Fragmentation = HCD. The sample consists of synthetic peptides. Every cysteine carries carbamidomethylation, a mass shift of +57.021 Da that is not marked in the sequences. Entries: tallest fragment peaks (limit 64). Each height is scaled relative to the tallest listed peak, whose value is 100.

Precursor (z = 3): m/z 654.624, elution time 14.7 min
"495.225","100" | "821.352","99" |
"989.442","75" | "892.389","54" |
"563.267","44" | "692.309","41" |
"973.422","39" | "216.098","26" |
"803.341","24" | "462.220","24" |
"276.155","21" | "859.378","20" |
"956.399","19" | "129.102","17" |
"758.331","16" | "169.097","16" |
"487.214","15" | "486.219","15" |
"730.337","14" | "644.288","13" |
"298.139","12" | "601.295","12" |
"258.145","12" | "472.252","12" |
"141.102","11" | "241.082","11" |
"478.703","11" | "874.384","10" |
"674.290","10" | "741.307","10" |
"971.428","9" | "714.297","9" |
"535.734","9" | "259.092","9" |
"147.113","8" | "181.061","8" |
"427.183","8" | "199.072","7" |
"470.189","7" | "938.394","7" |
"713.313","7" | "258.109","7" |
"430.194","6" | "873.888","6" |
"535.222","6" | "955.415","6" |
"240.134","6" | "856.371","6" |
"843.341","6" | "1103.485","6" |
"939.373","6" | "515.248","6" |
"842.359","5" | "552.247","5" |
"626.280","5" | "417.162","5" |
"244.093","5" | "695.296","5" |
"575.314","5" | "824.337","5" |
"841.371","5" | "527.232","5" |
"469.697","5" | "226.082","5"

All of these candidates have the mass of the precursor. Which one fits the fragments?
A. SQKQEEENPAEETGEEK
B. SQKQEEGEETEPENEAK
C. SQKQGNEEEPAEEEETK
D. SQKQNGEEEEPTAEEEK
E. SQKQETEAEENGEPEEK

A = SQKQEEENPAEETGEEK.

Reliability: 0.99
Fragment annotation: y1-H2O (129.102) | internal-PA-CO (141.102) | y1 (147.113) | internal-PA (169.097) | b2-NH3 (199.072) | b2 (216.098) | internal-EN-H2O (226.082) | internal-EE-H2O (241.082) | internal-EN (244.093) | internal-QE (258.109) | y2-H2O (258.145) | internal-EE (259.092) | y2 (276.155) | internal-PAE (298.139) | internal-EETG (417.162) | internal-PAEE (427.183) | b7++ (430.194) | y4 (462.220) | internal-EENP (470.189) | b4 (472.252) | b8-NH3++ (478.703) | y9-H2O++ (486.219) | b8++ (487.214) | y9++ (495.225) | internal-KQEE (515.248) | b9-NH3++ (527.232) | y10++ (552.247) | y5 (563.267) | b5 (601.295) | y6 (692.309) | b6-NH3 (713.313) | b6 (730.337) | y7-H2O (803.341) | y7 (821.352) | b7-H2O (841.371) | b7-NH3 (842.359) | b7 (859.378) | y15++ (873.888) | y8-H2O (874.384) | y8 (892.389) | b8-H2O (955.415) | b8-NH3 (956.399) | y9-H2O (971.428) | b8 (973.422) | y9 (989.442) | y10 (1103.485)